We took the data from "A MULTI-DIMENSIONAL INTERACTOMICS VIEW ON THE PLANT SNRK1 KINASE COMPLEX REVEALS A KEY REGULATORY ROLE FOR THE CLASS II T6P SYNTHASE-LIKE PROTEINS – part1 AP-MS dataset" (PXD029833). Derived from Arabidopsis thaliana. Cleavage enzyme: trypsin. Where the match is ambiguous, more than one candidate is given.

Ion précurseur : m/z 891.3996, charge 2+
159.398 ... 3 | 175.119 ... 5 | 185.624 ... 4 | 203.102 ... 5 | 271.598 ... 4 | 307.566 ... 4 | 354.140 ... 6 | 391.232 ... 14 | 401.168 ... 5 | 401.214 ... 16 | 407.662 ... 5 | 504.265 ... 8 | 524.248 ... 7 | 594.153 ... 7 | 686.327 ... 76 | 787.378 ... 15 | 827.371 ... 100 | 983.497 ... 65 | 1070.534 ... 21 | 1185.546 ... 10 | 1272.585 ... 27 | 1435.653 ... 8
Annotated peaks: [(175.119, "y1"), (401.214, "y3"), (686.327, "y6"), (787.378, "y7"), (983.497, "y9"), (1070.534, "y10"), (1185.546, "y11"), (1272.585, "y12"), (1435.653, "y13"), (203.102, "b2")]
Candidate sequences:
1) TTGSYSDSPVTPGMPER | 0.99
PTMs: none | Calculated monoisotopic mass: 1780.7938 Da | Error: -5.1 ppm | Explained intensity: 60% | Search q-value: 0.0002